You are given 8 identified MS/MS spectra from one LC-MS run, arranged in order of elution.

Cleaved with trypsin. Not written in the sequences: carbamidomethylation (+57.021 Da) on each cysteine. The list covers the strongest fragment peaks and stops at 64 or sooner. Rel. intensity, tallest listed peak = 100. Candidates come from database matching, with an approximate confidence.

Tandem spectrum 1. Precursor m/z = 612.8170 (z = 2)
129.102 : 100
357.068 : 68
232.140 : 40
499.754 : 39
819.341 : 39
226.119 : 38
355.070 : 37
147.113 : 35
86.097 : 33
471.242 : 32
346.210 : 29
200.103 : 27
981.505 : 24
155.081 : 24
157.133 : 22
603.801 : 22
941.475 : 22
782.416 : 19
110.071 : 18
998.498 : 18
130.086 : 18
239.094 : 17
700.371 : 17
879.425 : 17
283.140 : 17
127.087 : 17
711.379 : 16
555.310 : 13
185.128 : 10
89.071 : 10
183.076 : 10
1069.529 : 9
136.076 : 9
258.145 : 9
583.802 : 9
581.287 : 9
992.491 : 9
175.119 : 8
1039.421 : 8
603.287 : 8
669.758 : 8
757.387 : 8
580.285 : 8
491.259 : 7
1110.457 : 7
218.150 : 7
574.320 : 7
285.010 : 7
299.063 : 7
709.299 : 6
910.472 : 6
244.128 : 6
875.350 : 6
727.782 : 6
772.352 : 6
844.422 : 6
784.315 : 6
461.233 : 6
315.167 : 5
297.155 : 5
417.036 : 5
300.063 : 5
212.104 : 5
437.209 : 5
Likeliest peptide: DKAQAHIDAGAK
Estimated probability: 90%
Intensity explained: 41%
Neutral mass: 1223.619 Da
Order taken from the database: A9-G10
Interpreted peaks: 147.11 = y1 | 218.15 = y2 | 346.21 = y4 | 461.23 = y5 | 574.32 = y6 | 711.38 = y7 | 782.42 = y8 | 910.47 = y9 | 981.51 = y10 | 491.26 = y10^2 | 555.31 = y11^2 | 244.13 = b2 | 315.17 = b3 | 879.43 = b8 | 129.10 = y1-H2O | 130.09 = y1-NH3 | 258.15 = y3-NH3 | 226.12 = b2-H2O | 297.16 = b3-H2O | 200.10 = internal AGA | 86.10 = imm(L/I) | 110.07 = imm(H)

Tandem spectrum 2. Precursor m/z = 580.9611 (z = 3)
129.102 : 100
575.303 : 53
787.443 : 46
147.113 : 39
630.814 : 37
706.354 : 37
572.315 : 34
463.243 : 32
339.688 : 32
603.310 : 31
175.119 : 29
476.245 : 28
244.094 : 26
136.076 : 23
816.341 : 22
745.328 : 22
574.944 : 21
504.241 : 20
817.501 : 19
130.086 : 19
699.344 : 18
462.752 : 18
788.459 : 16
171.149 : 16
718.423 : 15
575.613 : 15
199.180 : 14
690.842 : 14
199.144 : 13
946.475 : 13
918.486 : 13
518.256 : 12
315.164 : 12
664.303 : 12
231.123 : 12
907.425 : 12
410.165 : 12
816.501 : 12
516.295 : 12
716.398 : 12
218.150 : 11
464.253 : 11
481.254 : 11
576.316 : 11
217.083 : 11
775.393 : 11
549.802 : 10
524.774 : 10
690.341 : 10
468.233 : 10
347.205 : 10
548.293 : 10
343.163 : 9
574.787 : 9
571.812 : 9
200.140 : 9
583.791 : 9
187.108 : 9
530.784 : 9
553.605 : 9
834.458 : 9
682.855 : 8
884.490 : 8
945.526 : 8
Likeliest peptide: GSAKHPDVDKMVEATR
Estimated probability: 99%
Intensity explained: 23%
Neutral mass: 1739.861 Da
Order taken from the database: G1-K4, P6-D7, V8-D9, A14-T15
Interpreted peaks: 175.12 = y1 | 347.21 = y3 | 476.25 = y4 | 706.35 = y6 | 834.46 = y7 | 524.77 = y9^2 | 630.81 = y11^2 | 699.34 = y12^2 | 481.25 = b5 | 907.43 = b9 | 583.79 = b11^2 | 690.34 = y12-H2O^2 | 463.24 = b5-H2O | 690.84 = y12-H2O^2 isotope

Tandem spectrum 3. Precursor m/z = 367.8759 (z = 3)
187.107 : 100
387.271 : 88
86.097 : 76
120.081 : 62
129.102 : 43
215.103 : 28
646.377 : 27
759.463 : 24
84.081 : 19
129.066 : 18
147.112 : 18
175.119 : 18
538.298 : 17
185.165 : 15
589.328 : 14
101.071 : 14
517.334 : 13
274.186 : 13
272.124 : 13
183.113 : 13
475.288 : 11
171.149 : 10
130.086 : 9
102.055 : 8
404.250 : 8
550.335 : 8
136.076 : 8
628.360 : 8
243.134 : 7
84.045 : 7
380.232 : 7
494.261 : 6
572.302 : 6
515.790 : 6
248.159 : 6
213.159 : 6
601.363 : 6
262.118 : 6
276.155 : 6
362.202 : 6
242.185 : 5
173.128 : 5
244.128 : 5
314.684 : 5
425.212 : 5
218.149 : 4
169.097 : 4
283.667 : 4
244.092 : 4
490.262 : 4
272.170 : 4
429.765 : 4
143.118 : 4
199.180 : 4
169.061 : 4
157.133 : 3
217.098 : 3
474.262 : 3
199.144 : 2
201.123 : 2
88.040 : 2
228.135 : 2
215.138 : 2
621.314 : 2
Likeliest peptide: QDVEIIEKK
Estimated probability: 90%
Alternative assignments: QDVIEIEKK (confidence 5%)
Intensity explained: 30%
Neutral mass: 1100.606 Da
Order taken from the database: Q1-D2, E4-I5, E7-K8
Interpreted peaks for the first candidate: 147.11 = y1 | 404.25 = y3 | 517.33 = y4 | 759.46 = y6 | 380.23 = y6^2 | 429.77 = y7^2 | 244.09 = b2 | 129.10 = y1-H2O | 130.09 = y1-NH3 | 101.07 = a1 | 362.20 = precursor-NH3^3 | 84.05 = imm(E-H2O) | 84.08 = imm(K-NH3) | 86.10 = imm(L/I) | 88.04 = imm(D) | 102.06 = imm(E)

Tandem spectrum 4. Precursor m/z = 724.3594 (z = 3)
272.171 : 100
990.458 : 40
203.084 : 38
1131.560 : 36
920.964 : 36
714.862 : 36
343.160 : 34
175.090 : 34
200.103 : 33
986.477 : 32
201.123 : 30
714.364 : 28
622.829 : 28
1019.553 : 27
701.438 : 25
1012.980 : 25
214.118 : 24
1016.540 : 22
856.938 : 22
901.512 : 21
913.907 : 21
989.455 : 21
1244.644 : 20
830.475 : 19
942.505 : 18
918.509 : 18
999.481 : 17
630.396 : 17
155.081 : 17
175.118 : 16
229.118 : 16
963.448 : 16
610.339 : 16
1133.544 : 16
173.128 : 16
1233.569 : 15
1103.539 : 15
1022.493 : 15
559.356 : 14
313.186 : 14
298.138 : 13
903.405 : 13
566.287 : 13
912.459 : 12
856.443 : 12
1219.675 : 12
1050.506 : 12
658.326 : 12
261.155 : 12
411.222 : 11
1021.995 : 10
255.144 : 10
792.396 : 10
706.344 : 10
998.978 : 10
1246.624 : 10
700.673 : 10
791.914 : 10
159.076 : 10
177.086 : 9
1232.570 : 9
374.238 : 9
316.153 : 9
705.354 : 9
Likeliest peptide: AGAMEEGREQAVYYRDVVK
Estimated probability: 99%
Intensity explained: 24%
Neutral mass: 2170.056 Da
Order taken from the database: G7-V12, Y13-D16
Interpreted peaks: 173.13 = y3^2 | 942.51 = y7 | 791.91 = y13^2 | 856.44 = y14^2 | 920.96 = y15^2 | 986.48 = y16^2 | 1022.00 = y17^2 | 1050.51 = y18^2 | 700.67 = y18^3 | 200.10 = b3 | 913.91 = b16^2 | 963.45 = b17^2 | 1012.98 = b18^2 | 912.46 = y15-NH3^2 | 856.94 = y14^2 isotope | 1022.49 = y17^2 isotope

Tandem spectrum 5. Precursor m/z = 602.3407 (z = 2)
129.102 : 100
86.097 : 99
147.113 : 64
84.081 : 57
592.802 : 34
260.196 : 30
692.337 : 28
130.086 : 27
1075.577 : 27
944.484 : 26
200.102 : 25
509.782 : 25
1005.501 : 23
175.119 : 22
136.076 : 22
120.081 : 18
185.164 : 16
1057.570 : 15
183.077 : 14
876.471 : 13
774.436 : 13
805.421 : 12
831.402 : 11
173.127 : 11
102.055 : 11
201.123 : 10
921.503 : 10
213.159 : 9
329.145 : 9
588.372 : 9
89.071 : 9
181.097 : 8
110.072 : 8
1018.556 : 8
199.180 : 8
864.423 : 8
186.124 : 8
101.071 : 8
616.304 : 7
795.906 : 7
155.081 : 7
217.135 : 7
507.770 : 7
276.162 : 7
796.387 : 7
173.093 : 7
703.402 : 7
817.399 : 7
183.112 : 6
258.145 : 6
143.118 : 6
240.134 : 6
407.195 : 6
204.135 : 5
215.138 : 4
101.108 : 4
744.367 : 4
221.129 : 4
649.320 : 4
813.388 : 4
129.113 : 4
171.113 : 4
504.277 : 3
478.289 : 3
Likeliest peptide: KGPFADQSLLK
Estimated probability: 99%
Intensity explained: 62%
Neutral mass: 1202.667 Da
Order taken from the database: none
Interpreted peaks: 147.11 = y1 | 260.20 = y2 | 588.37 = y5 | 703.40 = y6 | 774.44 = y7 | 921.50 = y8 | 1018.56 = y9 | 509.78 = y9^2 | 1075.58 = y10 | 186.12 = b2 | 616.30 = b6 | 744.37 = b7 | 831.40 = b8 | 944.48 = b9 | 1057.57 = b10 | 129.10 = y1-H2O | 130.09 = y1-NH3 | 813.39 = b8-H2O | 407.20 = b8-H2O^2 | 101.11 = a1 | 155.08 = internal GP | 173.13 = internal SL-CO | 183.11 = internal SL-H2O | 201.12 = internal SL | 84.08 = imm(K-NH3) | 86.10 = imm(L/I) | 101.07 = imm(Q) | 120.08 = imm(F)

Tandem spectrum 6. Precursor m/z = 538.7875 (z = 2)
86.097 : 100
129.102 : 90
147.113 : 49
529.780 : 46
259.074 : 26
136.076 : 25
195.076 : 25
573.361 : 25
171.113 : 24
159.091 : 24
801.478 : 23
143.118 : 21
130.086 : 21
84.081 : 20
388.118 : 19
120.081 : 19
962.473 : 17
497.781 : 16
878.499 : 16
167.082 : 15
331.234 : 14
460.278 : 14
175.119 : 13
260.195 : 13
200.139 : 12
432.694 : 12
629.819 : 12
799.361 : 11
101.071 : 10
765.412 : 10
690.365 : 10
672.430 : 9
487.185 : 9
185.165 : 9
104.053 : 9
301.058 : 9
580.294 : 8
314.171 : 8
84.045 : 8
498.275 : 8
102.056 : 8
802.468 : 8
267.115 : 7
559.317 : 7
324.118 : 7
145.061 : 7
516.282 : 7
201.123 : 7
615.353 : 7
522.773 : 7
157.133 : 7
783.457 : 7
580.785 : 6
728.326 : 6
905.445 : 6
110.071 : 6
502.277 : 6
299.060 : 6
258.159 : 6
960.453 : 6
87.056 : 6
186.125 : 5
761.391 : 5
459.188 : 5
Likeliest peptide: QM(ox)EVLEAIK
Estimated probability: 99%
Intensity explained: 55%
Neutral mass: 1075.560 Da
Order taken from the database: Q1-M2
Interpreted peaks: 147.11 = y1 | 260.20 = y2 | 331.23 = y3 | 460.28 = y4 | 573.36 = y5 | 672.43 = y6 | 801.48 = y7 | 129.10 = y1-H2O | 130.09 = y1-NH3 | 783.46 = y7-H2O | 259.07 = b2-NH3 | 388.12 = b3-NH3 | 487.19 = b4-NH3 | 728.33 = b6-H2O | 799.36 = b7-H2O | 101.07 = a1 | 529.78 = precursor-H2O^2 | 314.17 = internal LEA | 84.05 = imm(E-H2O) | 84.08 = imm(K-NH3) | 86.10 = imm(L/I) | 102.06 = imm(E) | 104.05 = imm(M)

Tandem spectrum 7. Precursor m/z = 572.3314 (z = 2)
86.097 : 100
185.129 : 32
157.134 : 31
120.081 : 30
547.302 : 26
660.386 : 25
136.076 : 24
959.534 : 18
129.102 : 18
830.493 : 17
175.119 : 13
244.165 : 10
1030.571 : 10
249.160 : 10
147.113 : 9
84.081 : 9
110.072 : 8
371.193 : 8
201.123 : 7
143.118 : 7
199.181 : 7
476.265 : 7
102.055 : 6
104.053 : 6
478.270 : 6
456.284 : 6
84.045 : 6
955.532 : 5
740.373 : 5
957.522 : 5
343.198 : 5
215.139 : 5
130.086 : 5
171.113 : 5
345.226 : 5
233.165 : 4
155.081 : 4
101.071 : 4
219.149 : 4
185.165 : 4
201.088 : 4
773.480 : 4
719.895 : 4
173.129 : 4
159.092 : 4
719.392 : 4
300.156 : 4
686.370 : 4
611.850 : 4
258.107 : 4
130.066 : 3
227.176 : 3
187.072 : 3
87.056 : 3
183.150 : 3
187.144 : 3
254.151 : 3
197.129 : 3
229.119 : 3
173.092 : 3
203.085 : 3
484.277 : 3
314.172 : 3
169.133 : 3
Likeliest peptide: IAEGLIAMAVR
Estimated probability: 99%
Intensity explained: 62%
Neutral mass: 1142.648 Da
Order taken from the database: A9-V10
Interpreted peaks: 175.12 = y1 | 345.23 = y3 | 476.27 = y4 | 547.30 = y5 | 660.39 = y6 | 830.49 = y8 | 959.53 = y9 | 1030.57 = y10 | 185.13 = b2 | 314.17 = b3 | 371.19 = b4 | 484.28 = b5 | 157.13 = a2 | 343.20 = a4 | 456.28 = a5 | 143.12 = internal GL-CO | 171.11 = internal GL | 173.09 = internal AE-CO | 187.07 = internal EG | 199.18 = internal LI-CO | 201.09 = internal AE | 203.09 = internal AM | 227.18 = internal LI | 258.11 = internal AEG | 300.16 = internal EGL | 84.05 = imm(E-H2O) | 86.10 = imm(L/I) | 102.06 = imm(E) | 104.05 = imm(M)

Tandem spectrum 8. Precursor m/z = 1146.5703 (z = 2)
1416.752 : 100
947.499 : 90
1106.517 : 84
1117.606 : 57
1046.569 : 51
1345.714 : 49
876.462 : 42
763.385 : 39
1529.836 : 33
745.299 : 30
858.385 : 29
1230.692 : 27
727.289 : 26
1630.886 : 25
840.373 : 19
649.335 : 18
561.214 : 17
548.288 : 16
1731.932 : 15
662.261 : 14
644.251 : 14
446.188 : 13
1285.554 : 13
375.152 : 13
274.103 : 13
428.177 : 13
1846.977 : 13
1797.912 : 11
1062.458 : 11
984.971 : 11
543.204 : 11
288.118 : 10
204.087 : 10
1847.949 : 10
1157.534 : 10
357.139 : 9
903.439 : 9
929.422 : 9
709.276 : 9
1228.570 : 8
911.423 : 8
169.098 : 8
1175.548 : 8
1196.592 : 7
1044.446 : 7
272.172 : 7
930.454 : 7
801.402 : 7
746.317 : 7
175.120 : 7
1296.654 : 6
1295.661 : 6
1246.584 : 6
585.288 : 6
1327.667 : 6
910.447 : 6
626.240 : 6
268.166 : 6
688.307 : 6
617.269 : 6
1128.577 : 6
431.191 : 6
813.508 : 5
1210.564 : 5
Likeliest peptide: SGETADTTIADLAVALNTCQIK
Estimated probability: 99%
Intensity explained: 71%
Neutral mass: 2291.126 Da
Order taken from the database: S1-E3, C19-K22
Interpreted peaks: 548.29 = y4 | 649.34 = y5 | 763.39 = y6 | 876.46 = y7 | 947.50 = y8 | 1046.57 = y9 | 1117.61 = y10 | 1230.69 = y11 | 1345.71 = y12 | 1416.75 = y13 | 1529.84 = y14 | 1630.89 = y15 | 1731.93 = y16 | 1846.98 = y17 | 274.10 = b3 | 375.15 = b4 | 446.19 = b5 | 561.21 = b6 | 662.26 = b7 | 1062.46 = b11 | 1175.55 = b12 | 1246.58 = b13 | 357.14 = b4-H2O | 428.18 = b5-H2O | 543.20 = b6-H2O | 644.25 = b7-H2O | 745.30 = b8-H2O | 858.39 = b9-H2O | 929.42 = b10-H2O | 1044.45 = b11-H2O | 1157.53 = b12-H2O | 1228.57 = b13-H2O | 288.12 = internal GET